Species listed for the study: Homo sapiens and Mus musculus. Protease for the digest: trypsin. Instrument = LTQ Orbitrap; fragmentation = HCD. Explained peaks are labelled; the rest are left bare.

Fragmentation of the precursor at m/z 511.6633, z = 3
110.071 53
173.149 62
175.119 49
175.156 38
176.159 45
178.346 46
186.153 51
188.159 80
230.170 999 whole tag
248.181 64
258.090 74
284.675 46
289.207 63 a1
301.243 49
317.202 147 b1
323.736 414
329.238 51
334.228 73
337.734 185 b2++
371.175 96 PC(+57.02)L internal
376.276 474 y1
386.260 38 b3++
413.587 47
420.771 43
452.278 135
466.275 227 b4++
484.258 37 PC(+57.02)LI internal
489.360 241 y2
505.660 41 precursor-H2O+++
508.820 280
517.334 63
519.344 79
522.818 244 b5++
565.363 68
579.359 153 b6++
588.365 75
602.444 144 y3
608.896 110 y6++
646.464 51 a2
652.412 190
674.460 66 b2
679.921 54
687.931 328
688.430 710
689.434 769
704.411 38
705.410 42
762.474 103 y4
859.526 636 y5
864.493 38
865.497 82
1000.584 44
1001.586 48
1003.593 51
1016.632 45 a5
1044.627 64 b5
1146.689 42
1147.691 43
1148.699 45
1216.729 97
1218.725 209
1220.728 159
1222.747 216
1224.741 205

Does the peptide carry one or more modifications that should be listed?
Yes, this peptide carries a TMT 6/10/11-plex tag on the N-terminus, a TMT 6/10/11-plex tag on K2, carbamidomethylation on C4 and a TMT 6/10/11-plex tag on K7.

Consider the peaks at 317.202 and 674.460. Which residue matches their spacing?
The gap amounts to 357.258; the matching residue is lysine (K) with a TMT 6/10/11-plex tag at residue mass 357.258.

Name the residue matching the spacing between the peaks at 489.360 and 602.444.
The gap amounts to 113.084; the matching residue is leucine or isoleucine (L/I) at residue mass 113.084.

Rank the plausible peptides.
* (+229.16)-SK(+229.16)PC(+57.02)LIK(+229.16) (prob. 99%)

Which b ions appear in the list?
b1, b2, b3, b4, b5 and b6.

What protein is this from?
Protein Wiz (WIZ, O95785, Homo sapiens), residues 1276 to 1282; number of other genes with the same peptide: 1.

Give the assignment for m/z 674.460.
Ion: b2. m/z: 674.460. Corresponds to the first 2 residues (SK), charge 1+.

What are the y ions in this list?
y1, y2, y3, y4, y5 and y6.